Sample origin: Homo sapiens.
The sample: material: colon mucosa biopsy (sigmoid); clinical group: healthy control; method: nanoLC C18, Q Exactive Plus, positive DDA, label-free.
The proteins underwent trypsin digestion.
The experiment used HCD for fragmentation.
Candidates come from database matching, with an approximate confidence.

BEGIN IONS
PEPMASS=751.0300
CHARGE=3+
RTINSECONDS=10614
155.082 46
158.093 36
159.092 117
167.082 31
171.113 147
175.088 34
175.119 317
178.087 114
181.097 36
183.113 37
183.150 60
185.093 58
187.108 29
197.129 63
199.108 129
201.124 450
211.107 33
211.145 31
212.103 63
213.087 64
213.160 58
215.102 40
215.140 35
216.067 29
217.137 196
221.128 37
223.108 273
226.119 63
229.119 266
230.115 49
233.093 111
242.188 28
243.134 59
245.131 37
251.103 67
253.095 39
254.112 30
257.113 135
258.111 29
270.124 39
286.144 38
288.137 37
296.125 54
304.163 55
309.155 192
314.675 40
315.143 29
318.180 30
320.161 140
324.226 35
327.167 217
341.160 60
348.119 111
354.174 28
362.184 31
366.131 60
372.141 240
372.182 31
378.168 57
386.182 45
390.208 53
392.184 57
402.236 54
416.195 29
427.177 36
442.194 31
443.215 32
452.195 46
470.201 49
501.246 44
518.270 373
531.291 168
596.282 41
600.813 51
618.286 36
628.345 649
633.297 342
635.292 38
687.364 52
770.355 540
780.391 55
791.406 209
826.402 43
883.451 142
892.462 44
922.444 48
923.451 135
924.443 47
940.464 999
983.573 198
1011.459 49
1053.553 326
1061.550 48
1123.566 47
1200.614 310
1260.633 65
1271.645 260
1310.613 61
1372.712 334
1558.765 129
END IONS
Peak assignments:
| m/z | ion |
|---|---|
| 175.119 | y1 +R |
| 390.208 | y3 +SQ |
| 518.270 | y4 +Q |
| 633.297 | y5 +D |
| 770.355 | y6 +H |
| 883.451 | y7 +L |
| 940.464 | y8 +G |
| 1053.553 | y9 +L |
| 1200.614 | y10 +F |
| 600.813 | y10²⁺ |
| 1271.645 | y11 +A |
| 1372.712 | y12 +T |
| 1558.765 | y13 +W |
| 251.103 | b2 +YS |
| 366.131 | b3 +D |
| 1310.613 | b11 |
| 158.093 | y1-NH3 |
| 501.246 | y4-NH3 |
| 922.444 | y8-H2O |
| 923.451 | y8-NH3 |
| 233.093 | b2-H2O |
| 348.119 | b3-H2O |
| 223.108 | a2 |
| 171.113 | int LG |
| 181.097 | int PT-H2O |
| 185.093 | int DP-CO |
| 199.108 | int PT |
| 212.103 | int TQ-H2O |
| 213.087 | int DP |
| 230.115 | int TQ |
| 253.095 | int HD |
| 270.124 | int WT-H2O |
| 288.137 | int WT |
| 309.155 | int PTQ-H2O |
| 318.180 | int FLG |
| 320.161 | int TAF |
| 327.167 | int PTQ |
| 416.195 | int TQW |
| 442.194 | int DPTQ |
| 159.092 | W immonium |
Top hit: YSDPTQWTAFLGLHDQSQR selected as M+1, fairly high
Mods: none
Elemental formula: C100H144N28O32
Intensity explained: 58%
Backbone bonds with an ion: 14 of 18
Protein: Suppressor of tumorigenicity 14 protein (ST14, Q9Y5Y6)
Species: Homo sapiens
Order not shown by the fragments: Y1-S2, P4-Q6, S17-Q18